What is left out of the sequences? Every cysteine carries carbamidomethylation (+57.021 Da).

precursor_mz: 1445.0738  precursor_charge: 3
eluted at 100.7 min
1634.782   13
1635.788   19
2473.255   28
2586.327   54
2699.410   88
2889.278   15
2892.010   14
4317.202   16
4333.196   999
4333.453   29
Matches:
* ISDDKVQILELPYNGDDITMVLILPTEGTTLSEVVENMK, probability 60%
Precursor neutral mass: 4332.200 Da
What each peak is:
- precursor+, 4333.20
- b24+, 2699.41
- b23+, 2586.33
- b22+, 2473.26
- y15+ isotope, 1635.79
- y15+, 1634.78

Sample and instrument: Proteins were digested with trypsin. Instrument | timsTOF Pro.